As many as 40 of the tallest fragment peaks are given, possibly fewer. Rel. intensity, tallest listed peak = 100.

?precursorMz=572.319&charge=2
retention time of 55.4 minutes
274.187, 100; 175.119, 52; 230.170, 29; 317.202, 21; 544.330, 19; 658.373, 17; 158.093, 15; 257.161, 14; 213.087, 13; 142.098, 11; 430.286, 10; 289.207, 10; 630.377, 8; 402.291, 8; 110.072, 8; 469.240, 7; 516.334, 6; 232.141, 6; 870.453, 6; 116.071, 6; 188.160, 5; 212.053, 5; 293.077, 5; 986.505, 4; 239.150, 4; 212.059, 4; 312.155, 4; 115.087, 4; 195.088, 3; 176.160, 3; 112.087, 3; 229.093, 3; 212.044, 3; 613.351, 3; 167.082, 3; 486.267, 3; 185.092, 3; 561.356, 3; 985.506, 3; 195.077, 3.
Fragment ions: 112.09 imm. R-NH3, 158.09 y1-NH3, 175.12 y1, 185.09 internal PD-CO, 213.09 internal PD, 229.09 internal NN, 230.17 whole tag, 257.16 y2-NH3, 274.19 y2, 289.21 a1, 312.16 internal PDV, 317.20 b1, 402.29 a2, 430.29 b2, 469.24 y4-NH3, 486.27 y4, 516.33 a3, 544.33 b3, 630.38 a4, 658.37 b4, 870.45 b6
Interpretation: (tmt)-SINNPDVR [very strong, 99%]
Calculated monoisotopic mass: 1142.6247 Da | Explained intensity: 81% | Backbone bonds with an ion: 6 of 7 | Order not shown by the fragments: P5-D6

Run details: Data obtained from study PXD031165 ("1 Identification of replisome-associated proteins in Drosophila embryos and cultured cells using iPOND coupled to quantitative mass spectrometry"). The sample analysed here came from Drosophila melanogaster. Sample details: material: whole embryos; time: 3-5 h after egg laying (post-MZT); extract: iPOND streptavidin pull-down of EdU-labelled nascent chromatin; multiplexed conditions: EdU pulse and thymidine chase replicates. The protein sample was treated with trypsin for digestion. The technique used to fragment the peptides was HCD.